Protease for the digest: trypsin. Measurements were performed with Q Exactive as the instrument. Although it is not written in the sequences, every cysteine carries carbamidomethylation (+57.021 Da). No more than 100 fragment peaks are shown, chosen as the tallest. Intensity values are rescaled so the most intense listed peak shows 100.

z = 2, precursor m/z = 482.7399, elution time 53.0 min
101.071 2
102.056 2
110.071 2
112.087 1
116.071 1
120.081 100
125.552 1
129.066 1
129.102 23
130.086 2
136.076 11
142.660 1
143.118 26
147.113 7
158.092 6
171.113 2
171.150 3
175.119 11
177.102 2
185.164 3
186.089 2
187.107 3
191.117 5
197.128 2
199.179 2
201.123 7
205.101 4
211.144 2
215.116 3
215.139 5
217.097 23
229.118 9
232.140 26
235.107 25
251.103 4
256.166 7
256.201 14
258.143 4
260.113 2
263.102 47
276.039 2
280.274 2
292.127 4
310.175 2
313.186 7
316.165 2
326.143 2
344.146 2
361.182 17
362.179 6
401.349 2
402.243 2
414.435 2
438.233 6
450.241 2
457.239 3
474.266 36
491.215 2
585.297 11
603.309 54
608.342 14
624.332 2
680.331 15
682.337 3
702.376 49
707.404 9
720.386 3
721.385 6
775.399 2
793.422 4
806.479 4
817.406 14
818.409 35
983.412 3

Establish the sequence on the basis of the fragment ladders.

The precursor ion (m/z 482.7399, charge 2+) has a neutral mass of 963.465 Da.

y series (read from the C-terminus; start 19.018, water plus a proton):
y1 175.119: +156.101 = R
y2 232.140: +57.021 = G
y3 361.182: +129.042 = E
y4 474.266: +113.084 = L/I
y5 603.309: +129.043 = E
y6 702.376: +99.067 = V
y7 817.406: +115.030 = D
From: last y ion; to: whole peptide (MH+); difference: 147.07 = F

b ions read from the N-terminal end; the starting point is a proton (1.007):
b2 263.102: +262.095 = a gap consistent with D + F, or M + M
b4 491.215: +228.113 = a gap consistent with D + L/I, or E + V, or M + P

matched_peptide = FDVEIEGR; calculated_mass = 963.466 Da. Note that the steps do not separate L from I.

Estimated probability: 99%
Identified fragments: imm(E) at 102.056, imm(R-17) at 112.087, imm(F) at 120.081, y1-17 at 158.092, y1 at 175.119, internal VE-28 at 201.123, y2-17 at 215.116, internal VE at 229.118, y2 at 232.140, a2 at 235.107, b2 at 263.102, internal DVE at 344.146, y3 at 361.182, y4-17 at 457.239, y4 at 474.266, b4 at 491.215, y5-18 at 585.297, y5 at 603.309, y6 at 702.376, y7 at 817.406